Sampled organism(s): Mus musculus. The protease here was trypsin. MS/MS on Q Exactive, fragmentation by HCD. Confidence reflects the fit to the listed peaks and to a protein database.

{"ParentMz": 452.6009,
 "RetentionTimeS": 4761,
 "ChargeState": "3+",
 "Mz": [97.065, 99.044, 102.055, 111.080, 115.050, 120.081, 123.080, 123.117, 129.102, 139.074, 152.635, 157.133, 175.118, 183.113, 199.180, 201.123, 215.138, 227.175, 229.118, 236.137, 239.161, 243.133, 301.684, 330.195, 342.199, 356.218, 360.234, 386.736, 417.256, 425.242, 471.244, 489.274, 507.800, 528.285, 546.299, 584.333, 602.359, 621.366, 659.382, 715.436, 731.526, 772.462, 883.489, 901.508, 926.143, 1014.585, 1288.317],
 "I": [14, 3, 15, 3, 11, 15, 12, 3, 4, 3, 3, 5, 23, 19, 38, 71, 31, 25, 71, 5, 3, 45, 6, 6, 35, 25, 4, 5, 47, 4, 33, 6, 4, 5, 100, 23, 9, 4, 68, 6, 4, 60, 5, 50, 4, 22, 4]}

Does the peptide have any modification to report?
Yes, it has a diglycine remnant of ubiquitin on K9.

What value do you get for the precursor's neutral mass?
1354.781 Da, i.e. (m/z − 1.00728) × 3.

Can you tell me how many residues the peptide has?
Its length is 10 residues.

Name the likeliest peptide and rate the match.
1. LDILELLEK(gg)R: very high

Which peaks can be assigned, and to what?
E immonium = 102.055; y1 = 175.118; int(IL-CO) = 199.180; a2 = 201.123; int(LE-CO) = 215.138; int(IL) = 227.175; b2 = 229.118; int(LE) = 243.133; y4^2 = 330.195; b3 = 342.199; int(ILE) = 356.218; y5^2 = 386.736; y2 = 417.256; int(DILE) = 471.244; y7^2 = 507.800; y3-H2O = 528.285; y3 = 546.299; b5 = 584.333; y4 = 659.382; y5 = 772.462; y6-H2O = 883.489; y6 = 901.508; y7 = 1014.585